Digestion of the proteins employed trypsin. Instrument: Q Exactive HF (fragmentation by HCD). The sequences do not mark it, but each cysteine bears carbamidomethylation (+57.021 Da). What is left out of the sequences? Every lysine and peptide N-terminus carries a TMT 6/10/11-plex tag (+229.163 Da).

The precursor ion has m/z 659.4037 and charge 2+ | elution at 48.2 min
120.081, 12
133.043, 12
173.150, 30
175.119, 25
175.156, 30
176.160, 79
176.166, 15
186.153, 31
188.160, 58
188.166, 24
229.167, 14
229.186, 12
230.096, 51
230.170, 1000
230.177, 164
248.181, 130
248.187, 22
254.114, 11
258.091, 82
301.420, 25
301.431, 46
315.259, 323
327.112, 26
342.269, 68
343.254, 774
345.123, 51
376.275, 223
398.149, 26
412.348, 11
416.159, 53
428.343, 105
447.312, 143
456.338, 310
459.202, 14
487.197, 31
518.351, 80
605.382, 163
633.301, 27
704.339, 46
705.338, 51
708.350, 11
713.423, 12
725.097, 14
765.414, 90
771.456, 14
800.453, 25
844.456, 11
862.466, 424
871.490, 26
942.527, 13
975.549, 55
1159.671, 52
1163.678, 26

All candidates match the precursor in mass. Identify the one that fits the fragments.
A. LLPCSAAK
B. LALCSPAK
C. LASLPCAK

Candidate A. Ion matches (b and y): 13 for A, 6 for B and 6 for C.

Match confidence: 0.99
Fragment matches:
230.170: tag ion
343.254: b1
862.466: y6
315.259: a1
456.338: b2
376.275: y1
605.382: y4
447.312: y2
428.343: a2
765.414: y5
258.091: int PC
518.351: y3
975.549: y7
416.159: int PCSA
230.096: int PC-28
345.123: int PCS
487.197: int PCSAA
871.490: b6
327.112: int PCS-18
800.453: b5
942.527: b7
713.423: b4
133.043: Imm-C(cam)
844.456: y6-18